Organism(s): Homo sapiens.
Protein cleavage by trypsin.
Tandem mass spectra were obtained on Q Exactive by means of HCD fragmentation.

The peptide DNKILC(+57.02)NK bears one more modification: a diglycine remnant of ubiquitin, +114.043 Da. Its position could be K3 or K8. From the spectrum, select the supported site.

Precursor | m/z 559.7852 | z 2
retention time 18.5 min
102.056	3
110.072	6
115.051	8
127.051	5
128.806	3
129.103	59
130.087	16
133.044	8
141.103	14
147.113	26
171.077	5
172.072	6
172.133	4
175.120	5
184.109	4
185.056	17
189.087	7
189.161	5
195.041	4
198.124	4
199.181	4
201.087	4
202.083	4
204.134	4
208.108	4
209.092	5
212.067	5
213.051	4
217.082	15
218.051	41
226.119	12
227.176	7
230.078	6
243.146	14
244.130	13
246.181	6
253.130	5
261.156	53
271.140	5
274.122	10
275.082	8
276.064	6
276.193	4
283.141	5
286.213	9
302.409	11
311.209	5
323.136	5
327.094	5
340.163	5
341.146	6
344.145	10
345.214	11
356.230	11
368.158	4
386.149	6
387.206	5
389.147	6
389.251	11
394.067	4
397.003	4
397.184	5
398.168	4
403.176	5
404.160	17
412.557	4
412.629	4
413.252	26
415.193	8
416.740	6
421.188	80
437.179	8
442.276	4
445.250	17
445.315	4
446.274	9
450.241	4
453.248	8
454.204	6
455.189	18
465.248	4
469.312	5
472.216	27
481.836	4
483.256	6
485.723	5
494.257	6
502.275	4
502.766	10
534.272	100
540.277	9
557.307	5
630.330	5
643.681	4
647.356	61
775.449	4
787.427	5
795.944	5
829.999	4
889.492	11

There is a fit between y_3 at 421.188, y_4 at 534.272 and y_5 at 647.356 and K3, and none between y_3 at 421.188, y_4 at 534.272 and y_5 at 647.356 and K8. Site assignment: K3 (DNK(+114.04)ILC(+57.02)NK).

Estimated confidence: 99%
What each peak is: y_1-H2O (129.103) | y_1-NH3 (130.087) | immonium C(cam) (133.044) | y_1 (147.113) | int. IL-CO (199.181) | a_2 (202.083) | b_2-H2O (212.067) | b_2-NH3 (213.051) | int. IL (227.176) | b_2 (230.078) | y_2-H2O (243.146) | y_2-NH3 (244.130) | y_2 (261.156) | int. LC(+57.02) (274.122) | int. C(+57.02)N (275.082) | int. K(+114.04)I (356.230) | int. ILC(+57.02) (387.206) | y_3-H2O (403.176) | y_3-NH3 (404.160) | y_3 (421.188) | y_6^2 (445.250) | b_3-H2O (454.204) | b_3-NH3 (455.189) | int. K(+114.04)IL (469.312) | b_3 (472.216) | y_7^2 (502.275) | y_4 (534.272) | y_5-NH3 (630.330) | y_5 (647.356) | y_6 (889.492)